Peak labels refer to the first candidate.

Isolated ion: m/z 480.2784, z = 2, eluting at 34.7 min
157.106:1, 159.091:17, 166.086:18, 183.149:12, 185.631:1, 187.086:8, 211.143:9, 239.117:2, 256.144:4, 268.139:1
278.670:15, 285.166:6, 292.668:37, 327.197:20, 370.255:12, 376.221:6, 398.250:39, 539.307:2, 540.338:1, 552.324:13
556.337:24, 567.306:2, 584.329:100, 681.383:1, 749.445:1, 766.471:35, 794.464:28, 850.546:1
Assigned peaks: 166.086 y(1) | 376.221 y(3) | 285.166 b(2) | 398.250 b(3) | 584.329 b(4) | 292.668 b(4)^2+ | 681.383 b(5) | 794.464 b(6) | 268.139 b(2)-17 | 567.306 b(4)-17 | 370.255 a(3) | 556.337 a(4) | 766.471 a(6) | 183.149 internal-PL-28 | 211.143 internal-PL | 159.091 imm. W
Peptide call: RQIWPLF (high)
PTMs: none | Error: +3.5 ppm | Share of listed intensity explained: 83% | Protein: Probable alpha,alpha-trehalose-phosphate synthase [UDP-forming] 7 (TPS7, Q9LMI0) | Protein positions: 150-156

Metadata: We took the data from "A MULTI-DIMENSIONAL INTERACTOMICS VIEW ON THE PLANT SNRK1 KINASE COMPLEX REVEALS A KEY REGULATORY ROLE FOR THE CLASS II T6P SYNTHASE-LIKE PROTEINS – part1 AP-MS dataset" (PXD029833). The sample comes from Arabidopsis thaliana. Protease: trypsin.